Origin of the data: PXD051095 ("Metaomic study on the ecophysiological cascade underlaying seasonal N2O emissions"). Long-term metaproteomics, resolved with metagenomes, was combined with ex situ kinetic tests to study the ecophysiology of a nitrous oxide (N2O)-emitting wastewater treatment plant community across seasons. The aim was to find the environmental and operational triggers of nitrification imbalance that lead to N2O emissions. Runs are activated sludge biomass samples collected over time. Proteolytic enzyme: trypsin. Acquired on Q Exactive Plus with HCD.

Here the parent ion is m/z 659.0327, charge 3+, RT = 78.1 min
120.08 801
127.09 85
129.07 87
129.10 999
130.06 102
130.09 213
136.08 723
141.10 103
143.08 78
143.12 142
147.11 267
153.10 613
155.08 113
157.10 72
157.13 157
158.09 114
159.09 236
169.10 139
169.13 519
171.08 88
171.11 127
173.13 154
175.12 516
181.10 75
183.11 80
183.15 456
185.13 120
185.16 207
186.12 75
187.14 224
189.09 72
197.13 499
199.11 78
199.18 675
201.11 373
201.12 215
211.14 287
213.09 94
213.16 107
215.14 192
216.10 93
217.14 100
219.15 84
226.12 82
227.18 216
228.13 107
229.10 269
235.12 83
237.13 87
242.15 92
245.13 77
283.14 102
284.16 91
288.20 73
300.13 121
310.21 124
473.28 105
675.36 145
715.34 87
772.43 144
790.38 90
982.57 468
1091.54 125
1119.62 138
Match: VPMAGSTIVHPIIGELGAGR - 0.90
Modified residues: none; Error: +2.1 ppm; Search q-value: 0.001; Protein: Small ribosomal subunit protein uS5 (rpsE, R4Z1I9); Residues: 81-100; Measured neutral mass: 1974.076 Da; Residues whose order the peaks leave open: V1-P2, M3-V9, P11-I12, I13-E15, L16-G19
Fragment assignments:
158.09,y1-17
169.13,a2
175.12,y1
197.13,b2
473.28,y5
772.43,y8
982.57,y10
1119.62,y11